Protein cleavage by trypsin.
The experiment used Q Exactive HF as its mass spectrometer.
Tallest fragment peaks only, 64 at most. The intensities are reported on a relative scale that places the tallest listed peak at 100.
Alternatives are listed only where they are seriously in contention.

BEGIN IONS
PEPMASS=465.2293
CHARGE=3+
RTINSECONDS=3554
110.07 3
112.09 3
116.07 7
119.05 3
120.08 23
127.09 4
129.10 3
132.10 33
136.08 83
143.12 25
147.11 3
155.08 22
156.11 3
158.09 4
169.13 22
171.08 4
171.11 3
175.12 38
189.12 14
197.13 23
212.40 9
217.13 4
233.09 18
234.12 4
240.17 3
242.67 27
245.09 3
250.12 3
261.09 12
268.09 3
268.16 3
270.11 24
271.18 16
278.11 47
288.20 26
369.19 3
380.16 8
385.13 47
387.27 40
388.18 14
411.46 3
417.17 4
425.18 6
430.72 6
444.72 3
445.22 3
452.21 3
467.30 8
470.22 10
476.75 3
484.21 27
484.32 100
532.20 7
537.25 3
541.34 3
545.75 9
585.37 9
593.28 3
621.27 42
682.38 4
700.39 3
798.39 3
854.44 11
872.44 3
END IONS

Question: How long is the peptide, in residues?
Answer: Residues: 12.

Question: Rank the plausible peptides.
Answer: YNFPGDDTPVIR
How sure: 99%
Also possible: n/a

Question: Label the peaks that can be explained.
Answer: 175.12 -> y1 | 288.20 -> y2 | 387.27 -> y3 | 484.32 -> y4 | 242.67 -> y4^2 | 585.37 -> y5 | 700.39 -> y6 | 872.44 -> y8 | 278.11 -> b2 | 425.18 -> b3 | 158.09 -> y1-NH3 | 271.18 -> y2-NH3 | 467.30 -> y4-NH3 | 798.39 -> y7-NH3 | 854.44 -> y8-H2O | 261.09 -> b2-NH3 | 250.12 -> a2 | 127.09 -> int PG-CO | 155.08 -> int PG | 169.13 -> int PV-CO | 197.13 -> int PV | 270.11 -> int PGD | 385.13 -> int PGDD | 417.17 -> int FPGD | 112.09 -> immonium R-NH3 | 120.08 -> immonium F | 136.08 -> immonium Y

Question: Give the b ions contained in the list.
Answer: b2 and b3.